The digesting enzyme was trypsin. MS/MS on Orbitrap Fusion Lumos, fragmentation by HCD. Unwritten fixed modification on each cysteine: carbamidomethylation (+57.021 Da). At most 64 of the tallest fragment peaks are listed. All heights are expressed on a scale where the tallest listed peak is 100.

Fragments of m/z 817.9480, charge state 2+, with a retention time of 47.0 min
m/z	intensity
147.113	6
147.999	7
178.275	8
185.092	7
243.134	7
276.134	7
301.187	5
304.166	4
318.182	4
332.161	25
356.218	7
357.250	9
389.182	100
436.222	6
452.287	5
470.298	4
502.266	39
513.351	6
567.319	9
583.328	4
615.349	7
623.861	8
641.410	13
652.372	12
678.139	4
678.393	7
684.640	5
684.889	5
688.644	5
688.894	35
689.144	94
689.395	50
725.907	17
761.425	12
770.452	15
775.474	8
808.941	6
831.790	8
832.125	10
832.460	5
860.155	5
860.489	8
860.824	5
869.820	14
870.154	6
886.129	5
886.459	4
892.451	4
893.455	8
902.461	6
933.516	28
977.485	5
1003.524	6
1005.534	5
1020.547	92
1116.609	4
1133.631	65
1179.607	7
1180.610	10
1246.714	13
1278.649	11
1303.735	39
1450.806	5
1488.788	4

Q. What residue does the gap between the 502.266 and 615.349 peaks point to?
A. The spacing comes out at 113.083. That corresponds to leucine or isoleucine (L/I), residue mass 113.084.

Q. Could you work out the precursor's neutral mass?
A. The value is 1633.881 Da, the product of (m/z − 1.00728) and 2.

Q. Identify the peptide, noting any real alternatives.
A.
1) (+42.01)-AAFGLLSYEQRPLK: 99%

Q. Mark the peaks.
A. b4 (389.18), y8 (1020.55), y9 (1133.63), y11 (1303.74), b5 (502.27), y7 (933.52), b3 (332.16), y12^2 (725.91), y6 (770.45), y10 (1246.71), y5 (641.41), y13^2 (761.43), y11^2 (652.37), b11 (1278.65), y3 (357.25), y9^2 (567.32), y10^2 (623.86), b2 (185.09), b6 (615.35), int. AFG (276.13), y8-17 (1003.52), y4 (513.35), y1 (147.11), precursor-18^2 (808.94), y12 (1450.81), a3 (304.17), y9-17 (1116.61), int. FGL (318.18), b13 (1488.79)

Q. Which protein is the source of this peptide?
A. Mediator of RNA polymerase II transcription subunit 12-like protein (MED12L, Q86YW9, Homo sapiens), residues 2 to 15 (other genes whose proteins hold it: 1).

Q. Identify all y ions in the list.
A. y1, y3, y4, y5, y6, y7, y8, y9, y10, y11, y12 and y13.

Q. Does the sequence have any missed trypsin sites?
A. There are none.

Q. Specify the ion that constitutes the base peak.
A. The ion at m/z 389.182 is b4, corresponding to the first 4 residues (AAFG), charge 1+.